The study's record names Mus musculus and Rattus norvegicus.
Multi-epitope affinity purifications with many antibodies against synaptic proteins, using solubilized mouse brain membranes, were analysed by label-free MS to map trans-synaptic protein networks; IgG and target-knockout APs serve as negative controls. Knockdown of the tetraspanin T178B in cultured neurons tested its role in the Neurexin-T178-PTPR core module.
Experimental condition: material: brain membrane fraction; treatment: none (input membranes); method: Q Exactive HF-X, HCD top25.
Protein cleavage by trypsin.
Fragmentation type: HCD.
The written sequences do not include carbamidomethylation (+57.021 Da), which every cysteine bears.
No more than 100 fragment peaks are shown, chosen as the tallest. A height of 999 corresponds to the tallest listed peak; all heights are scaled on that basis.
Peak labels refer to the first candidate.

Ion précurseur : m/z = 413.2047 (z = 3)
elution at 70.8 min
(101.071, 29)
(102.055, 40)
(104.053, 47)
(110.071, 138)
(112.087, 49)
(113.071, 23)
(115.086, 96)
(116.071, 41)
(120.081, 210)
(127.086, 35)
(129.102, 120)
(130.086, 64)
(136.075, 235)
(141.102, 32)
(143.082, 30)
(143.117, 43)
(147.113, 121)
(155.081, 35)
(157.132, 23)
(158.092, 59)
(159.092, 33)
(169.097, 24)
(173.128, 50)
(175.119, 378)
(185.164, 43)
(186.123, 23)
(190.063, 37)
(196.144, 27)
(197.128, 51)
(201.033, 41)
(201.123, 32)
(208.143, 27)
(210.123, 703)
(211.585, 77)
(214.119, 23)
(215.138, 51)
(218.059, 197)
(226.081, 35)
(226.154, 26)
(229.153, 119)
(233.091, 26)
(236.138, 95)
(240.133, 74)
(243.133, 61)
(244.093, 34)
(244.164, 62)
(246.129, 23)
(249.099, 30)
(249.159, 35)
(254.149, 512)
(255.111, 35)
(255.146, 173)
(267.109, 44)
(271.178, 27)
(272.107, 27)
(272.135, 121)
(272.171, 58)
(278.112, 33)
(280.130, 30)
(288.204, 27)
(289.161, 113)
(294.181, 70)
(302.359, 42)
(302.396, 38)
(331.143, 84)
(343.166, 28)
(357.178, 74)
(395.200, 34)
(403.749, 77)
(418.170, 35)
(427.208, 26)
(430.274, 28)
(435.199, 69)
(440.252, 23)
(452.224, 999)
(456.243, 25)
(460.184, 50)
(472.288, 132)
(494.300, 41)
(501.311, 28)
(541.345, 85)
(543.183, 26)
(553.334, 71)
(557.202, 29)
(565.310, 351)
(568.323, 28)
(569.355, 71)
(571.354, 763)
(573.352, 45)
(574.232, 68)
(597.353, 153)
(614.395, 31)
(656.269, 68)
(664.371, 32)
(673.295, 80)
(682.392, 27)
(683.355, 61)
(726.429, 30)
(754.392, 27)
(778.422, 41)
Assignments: immonium E 102.055; immonium R-NH3 112.087; immonium Y 136.075; y1-NH3 158.092; y1 175.119; a2 190.063; b2 218.059; y2-NH3 272.135; y2 289.161; b3 331.143; int. ENV 343.166; int. IEN 357.178; y3-NH3 435.199; y3 452.224; int. IENV 456.243; b4 460.184; b5-NH3 557.202; y4 565.310; b5 574.232; b6-NH3 656.269; y5 664.371; b6 673.295; y6 778.422
Match: GCIENVIYNR 99%
Modified residues: only the fixed ones | Formula: C52H84N16O17S | Theoretical neutral mass: 1236.5921 Da | Precursor error: +0.1 ppm | Intensity explained: 35% | Cleavages seen: 8 of 9 | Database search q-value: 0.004 | Precursor neutral mass: 1236.592 Da | Order not shown by the fragments: G1-C2